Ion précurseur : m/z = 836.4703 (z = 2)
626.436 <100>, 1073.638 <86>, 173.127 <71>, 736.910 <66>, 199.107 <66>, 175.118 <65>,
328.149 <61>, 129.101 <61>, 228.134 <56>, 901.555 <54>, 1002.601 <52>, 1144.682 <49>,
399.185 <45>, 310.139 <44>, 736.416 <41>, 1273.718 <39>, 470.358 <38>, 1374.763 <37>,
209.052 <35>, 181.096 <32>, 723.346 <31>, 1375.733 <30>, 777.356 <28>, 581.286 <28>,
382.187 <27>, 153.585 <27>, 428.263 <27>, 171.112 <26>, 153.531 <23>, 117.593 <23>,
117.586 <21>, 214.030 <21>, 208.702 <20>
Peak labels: 175.118 (y1), 626.436 (y5), 901.555 (y7), 1002.601 (y8), 1073.638 (y9), 1144.682 (y10), 1273.718 (y11), 1374.763 (y12), 736.416 (y13++), 581.286 (b6-H2O), 173.127 (a2), 171.112 (internal PT-CO), 181.096 (internal PT-H2O), 199.107 (internal PT), 310.139 (internal PTE-H2O), 328.149 (internal PTE), 399.185 (internal PTEA)
Peptide matches: {"SLPTEAATFQPILKR": "99%"}
Calculated mass: 1670.9356 Da | Precursor error: -5.7 ppm | From protein: Putative Glycosyl transferase, family 39 (NITMOv2_4436, A0A0K2GIN5) | Residues whose order the peaks leave open: S1-L2, F9-Q10, P11-K14

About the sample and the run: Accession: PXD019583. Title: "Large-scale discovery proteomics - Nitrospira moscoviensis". The sample was sourced from Nitrospira moscoviensis. Sample details: run type: fraction series; strain: M-1; genome: NZ_CP011801.1; material: cells; medium: NOB mineral salts medium with nitrite; setting: membrane bioreactor, steady state; extract: soluble protein fraction, high pH reversed-phase fractionated; fraction: high pH fraction 6. Digest: trypsin. For these measurements the instrument was Q Exactive.